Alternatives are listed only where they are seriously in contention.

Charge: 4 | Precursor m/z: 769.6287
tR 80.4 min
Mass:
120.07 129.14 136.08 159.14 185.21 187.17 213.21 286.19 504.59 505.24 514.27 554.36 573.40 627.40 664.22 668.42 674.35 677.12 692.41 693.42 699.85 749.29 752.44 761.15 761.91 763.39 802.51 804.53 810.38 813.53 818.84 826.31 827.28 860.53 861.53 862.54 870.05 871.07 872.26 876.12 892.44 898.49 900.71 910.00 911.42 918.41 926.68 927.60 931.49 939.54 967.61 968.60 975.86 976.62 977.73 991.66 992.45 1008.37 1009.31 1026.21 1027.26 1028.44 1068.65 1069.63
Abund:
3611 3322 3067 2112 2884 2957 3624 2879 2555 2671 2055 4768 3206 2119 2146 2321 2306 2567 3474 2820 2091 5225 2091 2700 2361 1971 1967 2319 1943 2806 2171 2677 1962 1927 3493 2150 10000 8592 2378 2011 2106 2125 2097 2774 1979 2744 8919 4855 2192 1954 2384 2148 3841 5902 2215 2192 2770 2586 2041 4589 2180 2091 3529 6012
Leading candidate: M(+15.99)PCAEDYLSVVLNQLCVLHEKTPVSDR
Chance of being right: 0.70
Not ruled out: MP(+15.99)CAEDYLSVVLNQLCVLHEKTPVSDR (prob. 0.30)
Protein match: Albumin (ALB, P02768) | Position in protein: 470-496 | Organism: Homo sapiens | Measured neutral mass: 3074.486 Da
Fragment assignments (top candidate): 120.07 [a1]; 136.08 [immonium Y]; 573.40 [y5]; 674.35 [y6]; 692.41 [y12 2+]; 749.29 [y13 2+]; 802.51 [y7]; 826.31 [b7]; 870.05 [y15 2+]; 898.49 [b16 2+]; 900.71 [b24 3+]; 911.42 [a8]; 926.68 [y16 2+]; 931.49 [y8]; 975.86 [y17 2+]; 1008.37 [b9-H2O]; 1009.31 [b9-H2O 13C]; 1068.65 [y9]

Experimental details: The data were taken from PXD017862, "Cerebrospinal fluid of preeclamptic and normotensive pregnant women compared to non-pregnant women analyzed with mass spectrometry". The origin of the sample is Homo sapiens. Conditions of this sample: material: cerebrospinal fluid; clinical group: non-pregnant. Enzyme used for proteolysis: trypsin. How were the spectra acquired? On Orbitrap Fusion Lumos, using HCD. Low-resolution MS/MS; allow 0.5 m/z on fragment masses.